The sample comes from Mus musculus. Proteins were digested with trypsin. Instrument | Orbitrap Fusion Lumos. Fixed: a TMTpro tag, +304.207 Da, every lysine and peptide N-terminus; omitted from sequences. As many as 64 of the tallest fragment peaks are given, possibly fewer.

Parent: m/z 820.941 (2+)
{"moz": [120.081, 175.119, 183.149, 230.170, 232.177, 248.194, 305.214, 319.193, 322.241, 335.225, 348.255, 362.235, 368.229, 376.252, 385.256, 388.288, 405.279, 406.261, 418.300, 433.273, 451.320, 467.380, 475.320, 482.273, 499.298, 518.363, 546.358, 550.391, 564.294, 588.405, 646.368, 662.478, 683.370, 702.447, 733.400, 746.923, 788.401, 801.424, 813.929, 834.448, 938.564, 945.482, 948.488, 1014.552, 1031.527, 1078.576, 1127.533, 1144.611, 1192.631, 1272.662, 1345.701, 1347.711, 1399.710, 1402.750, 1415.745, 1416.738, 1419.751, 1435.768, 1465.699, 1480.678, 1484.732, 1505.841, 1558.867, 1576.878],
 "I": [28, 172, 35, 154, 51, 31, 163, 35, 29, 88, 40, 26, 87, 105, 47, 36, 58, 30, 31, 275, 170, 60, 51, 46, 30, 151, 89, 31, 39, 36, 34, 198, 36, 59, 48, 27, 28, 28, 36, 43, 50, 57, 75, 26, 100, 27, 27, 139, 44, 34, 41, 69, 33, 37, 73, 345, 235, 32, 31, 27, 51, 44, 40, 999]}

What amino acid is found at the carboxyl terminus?
Arginine, symbol R.

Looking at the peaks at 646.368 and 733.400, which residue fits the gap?
The difference is 87.032, which corresponds to serine (S), residue mass 87.032.

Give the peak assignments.
175.119  y1
385.256  y3
499.298  y4
646.368  y5
733.400  y6
834.448  y7
948.488  y8
433.273  b1
546.358  b2
368.229  y3-17
482.273  y4-17
1031.527  y9-64
1144.611  y10-64
1192.631  b8-64
405.279  a1
518.363  a2
120.081  imm. F
305.214  cleaved tag

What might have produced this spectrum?
* QIM[Oxidation]NTSFNPLR - 0.99

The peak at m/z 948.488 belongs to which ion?
m/z 948.488: y8, the last 8 residues (NTSFNPLR), charge 1+.

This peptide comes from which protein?
Lipase maturation factor 1 (Lmf1, Q3U3R4), residues 393 to 403.

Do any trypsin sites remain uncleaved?
No.